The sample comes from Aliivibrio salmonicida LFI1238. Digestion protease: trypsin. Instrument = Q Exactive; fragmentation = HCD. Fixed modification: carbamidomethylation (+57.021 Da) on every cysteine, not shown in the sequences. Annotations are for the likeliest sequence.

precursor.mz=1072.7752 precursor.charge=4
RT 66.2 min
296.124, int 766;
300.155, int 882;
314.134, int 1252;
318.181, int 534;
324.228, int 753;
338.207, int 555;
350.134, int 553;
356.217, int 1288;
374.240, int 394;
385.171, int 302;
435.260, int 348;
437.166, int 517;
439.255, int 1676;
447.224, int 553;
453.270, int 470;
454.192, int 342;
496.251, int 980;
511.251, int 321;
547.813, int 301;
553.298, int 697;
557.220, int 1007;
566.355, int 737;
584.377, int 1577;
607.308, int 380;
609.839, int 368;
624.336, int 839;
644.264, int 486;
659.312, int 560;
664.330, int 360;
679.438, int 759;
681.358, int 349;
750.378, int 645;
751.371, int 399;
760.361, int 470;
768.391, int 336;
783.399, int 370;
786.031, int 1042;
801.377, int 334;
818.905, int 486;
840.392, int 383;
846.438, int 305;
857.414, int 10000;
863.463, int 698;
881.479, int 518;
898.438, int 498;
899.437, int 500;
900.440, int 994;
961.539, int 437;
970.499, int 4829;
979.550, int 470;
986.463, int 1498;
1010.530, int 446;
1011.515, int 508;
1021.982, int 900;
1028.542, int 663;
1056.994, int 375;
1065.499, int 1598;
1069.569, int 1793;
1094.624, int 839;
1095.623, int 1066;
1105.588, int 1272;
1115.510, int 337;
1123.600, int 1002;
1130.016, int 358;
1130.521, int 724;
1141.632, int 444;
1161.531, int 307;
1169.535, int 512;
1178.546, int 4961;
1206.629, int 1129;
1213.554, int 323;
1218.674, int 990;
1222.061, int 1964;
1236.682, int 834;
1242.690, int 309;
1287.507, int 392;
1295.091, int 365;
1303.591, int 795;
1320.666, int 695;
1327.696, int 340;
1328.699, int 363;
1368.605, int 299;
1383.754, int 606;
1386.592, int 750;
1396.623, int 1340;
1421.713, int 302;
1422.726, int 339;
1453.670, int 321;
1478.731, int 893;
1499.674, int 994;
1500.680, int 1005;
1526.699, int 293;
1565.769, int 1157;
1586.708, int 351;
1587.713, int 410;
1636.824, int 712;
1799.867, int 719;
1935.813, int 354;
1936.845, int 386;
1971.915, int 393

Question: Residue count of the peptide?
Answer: Peptide length = 40 residues.

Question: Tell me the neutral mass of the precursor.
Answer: Mass (neutral) 4287.072 Da, computed as (m/z − 1.00728) × 4.

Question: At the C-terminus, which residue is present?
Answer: The residue is arginine (R).

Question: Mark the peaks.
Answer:
y(4)+ 496.251
y(5)+ +Y 659.312
y(6)+ +T 760.361
y(7)+ +P 857.414
y(8)+ +L 970.499
y(9)+ +V 1069.569
y(10)+ +H 1206.629
y(11)+ +N 1320.666
y(12)+ +T 1421.713
y(13)+ +G 1478.731
y(14)+ +S 1565.769
y(15)++ +A 818.905
y(16)+ +Y 1799.867
y(16)++ 900.440
y(18)+ +GD 1971.915
y(18)++ 986.463
y(19)++ +A 1021.982
y(20)++ +S 1065.499
y(21)++ +E 1130.016
y(22)++ +P 1178.546
y(22)+++ 786.031
y(23)++ +S 1222.061
y(24)++ +Y 1303.591
y(26)++ +GE 1396.623
y(28)++ +FL 1526.699
b(3)+ +ELL 356.217
b(4)+ +P 453.270
b(5)+ +L 566.355
b(6)+ +L 679.438
b(9)+ +DNA 979.550
b(11)+ +GS 1123.600
b(12)+ +I 1236.682
b(13)+ +F 1383.754
y(7)-NH3+ 840.392
y(22)-H2O++ 1169.535
y(23)-NH3++ 1213.554
y(24)-NH3++ 1295.091
b(3)-H2O+ 338.207
b(4)-H2O+ 435.260
b(9)-H2O+ 961.539
b(11)-H2O+ 1105.588
b(12)-H2O+ 1218.674
SPE-H2O internal 296.124
LGE internal 300.155
SPE internal 314.134
FLG internal 318.181
LLP internal 324.228
GEY internal 350.134
PESA internal 385.171
GEYS internal 437.166
PLLD internal 439.255
FLGE internal 447.224
PLLDN internal 553.298
PESAGD internal 557.220
PLLDNA internal 624.336
y(21)++ isotope 1130.521
y(12)+ isotope 1422.726

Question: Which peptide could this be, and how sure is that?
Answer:
1. ELLPLLDNAGSIFLGEYSPESAGDYASGTNHVLPTYGYTR (confidence 99%)
Likely interfering peptide: EGQQGLWVPISELNQYEFPEANVPILNK (3+, m/z 1071.55): y(3)+ 374.240, y(5)+ 584.377, b(8)+ 898.438, y(10)+ 1094.624